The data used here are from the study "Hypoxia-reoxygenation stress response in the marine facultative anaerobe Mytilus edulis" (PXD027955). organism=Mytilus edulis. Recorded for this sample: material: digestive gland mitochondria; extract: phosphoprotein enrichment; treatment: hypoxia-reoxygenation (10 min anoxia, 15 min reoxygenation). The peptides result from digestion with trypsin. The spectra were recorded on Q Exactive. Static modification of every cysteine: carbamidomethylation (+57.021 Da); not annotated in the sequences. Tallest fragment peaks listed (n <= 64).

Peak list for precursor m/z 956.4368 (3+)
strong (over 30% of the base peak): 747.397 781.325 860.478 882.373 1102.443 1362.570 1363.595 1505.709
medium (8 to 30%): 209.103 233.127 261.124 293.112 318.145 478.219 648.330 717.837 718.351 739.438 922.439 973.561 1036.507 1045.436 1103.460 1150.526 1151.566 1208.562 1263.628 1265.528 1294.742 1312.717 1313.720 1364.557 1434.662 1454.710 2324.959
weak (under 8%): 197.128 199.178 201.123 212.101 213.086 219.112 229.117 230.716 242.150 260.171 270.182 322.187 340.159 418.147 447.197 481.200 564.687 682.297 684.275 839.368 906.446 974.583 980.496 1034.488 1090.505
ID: ADLQELHDLDLNGAPYGYTPFCSDR
Estimated probability: 90%
Next best: none close
Modified residues: only the fixed ones; Formula: C125H183N33O43S; Monoisotopic mass: 2866.2868 Da; Precursor error: +0.6 ppm; Bond coverage: 11 of 24; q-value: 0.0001; Observed mass: 2866.289 Da; Residues whose order the peaks leave open: A1-D8, L9-D10, N12-G13, F21-R25
What each peak is: {"684.275": "y5", "781.325": "y6", "882.373": "y7", "1045.436": "y8", "1102.443": "y9", "1265.528": "y10", "1362.570": "y11", "922.439": "b8", "1150.526": "b10", "1263.628": "b11", "1434.662": "b13", "717.837": "b13++", "1505.709": "b14", "318.145": "internal PYG", "340.159": "internal NGAP", "481.200": "internal HDLD"}